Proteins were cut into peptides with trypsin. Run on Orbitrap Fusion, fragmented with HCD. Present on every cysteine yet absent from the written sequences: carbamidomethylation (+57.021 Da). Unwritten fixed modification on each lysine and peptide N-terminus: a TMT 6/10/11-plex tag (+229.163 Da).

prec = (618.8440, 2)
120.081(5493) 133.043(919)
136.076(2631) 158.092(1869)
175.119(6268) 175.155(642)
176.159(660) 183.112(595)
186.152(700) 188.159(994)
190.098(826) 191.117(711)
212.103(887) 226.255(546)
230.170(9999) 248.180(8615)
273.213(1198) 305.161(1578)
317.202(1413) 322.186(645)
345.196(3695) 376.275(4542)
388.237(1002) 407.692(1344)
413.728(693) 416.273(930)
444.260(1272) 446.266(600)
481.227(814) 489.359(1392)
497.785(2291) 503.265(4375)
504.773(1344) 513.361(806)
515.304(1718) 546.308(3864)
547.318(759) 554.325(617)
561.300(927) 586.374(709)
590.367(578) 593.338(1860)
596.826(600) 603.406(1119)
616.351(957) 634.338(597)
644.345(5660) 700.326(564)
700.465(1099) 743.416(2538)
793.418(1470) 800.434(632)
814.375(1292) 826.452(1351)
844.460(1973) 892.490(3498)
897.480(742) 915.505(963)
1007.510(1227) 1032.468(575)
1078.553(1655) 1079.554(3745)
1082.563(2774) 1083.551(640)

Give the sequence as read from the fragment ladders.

Precursor at m/z 618.8440 and 2+, hence neutral mass 1235.673 Da.

y ladder, starting at 19.018 for water plus a proton, read from the C-terminus:
y1 175.119: +156.101 = R
y2 322.186: +147.067 = F
y? 593.338: +271.152 = a gap that this step does not resolve
y? 793.418: +200.080 = possibly A + E (order not shown)
y? 892.490: +99.072 = V
Difference between MH+ and the last y ion: 344.19 = D with the terminal +229.16

Starting from a proton (1.007), the b series reads from the N-terminus:
b1 345.196: +344.189 = D with the terminal +229.16
b2 444.260: +99.064 = V
b3 515.304: +71.044 = A
b4 644.345: +129.041 = E
b5 743.416: +99.071 = V
b6 844.460: +101.044 = T
b7 915.505: +71.045 = A
Interval from the last b ion to the full peptide (MH+ less H2O): 303.17 = possibly F + R (order not shown)

Match: DVAEVTAFR, calculated mass 1235.671 Da.

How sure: 0.99
Peak annotations: 175.119 = y1 | 322.186 = y2 | 593.338 = y5 | 793.418 = y7 | 892.490 = y8 | 345.196 = b1 | 444.260 = b2 | 515.304 = b3 | 644.345 = b4 | 743.416 = b5 | 844.460 = b6 | 915.505 = b7 | 158.092 = y1-NH3 | 305.161 = y2-NH3 | 826.452 = b6-H2O | 897.480 = b7-H2O | 317.202 = a1 | 416.273 = a2 | 616.351 = a4 | 120.081 = Imm-F | 230.170 = tag ion